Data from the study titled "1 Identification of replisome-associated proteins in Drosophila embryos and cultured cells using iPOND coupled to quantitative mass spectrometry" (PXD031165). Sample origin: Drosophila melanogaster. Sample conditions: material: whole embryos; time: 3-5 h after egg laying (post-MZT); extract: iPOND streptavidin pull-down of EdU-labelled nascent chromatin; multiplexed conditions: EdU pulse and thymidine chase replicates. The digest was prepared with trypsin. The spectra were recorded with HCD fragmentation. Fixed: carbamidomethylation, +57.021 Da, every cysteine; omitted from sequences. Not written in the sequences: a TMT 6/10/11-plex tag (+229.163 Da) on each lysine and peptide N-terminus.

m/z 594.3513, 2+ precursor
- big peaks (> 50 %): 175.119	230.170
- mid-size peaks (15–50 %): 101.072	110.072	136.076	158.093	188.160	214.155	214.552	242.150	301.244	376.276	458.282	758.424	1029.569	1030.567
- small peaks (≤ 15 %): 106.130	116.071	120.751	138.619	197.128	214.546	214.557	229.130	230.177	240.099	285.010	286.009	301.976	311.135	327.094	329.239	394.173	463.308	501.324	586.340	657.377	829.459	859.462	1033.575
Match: VEQATALAR - secure
PTMs: only the fixed ones
Mass error: +0.6 ppm
Species: Drosophila melanogaster
Precursor neutral mass: 1186.688 Da
Stretches of unproven order: L7-A8
Explained peaks: Q immonium (101.072), y1-17 (158.093), y1 (175.119), y2-17 (229.130), whole tag (230.170), a1 (301.244), b1 (329.239), b2 (458.282), b3 (586.340), b4 (657.377), b5 (758.424), b6 (829.459), y8 (859.462)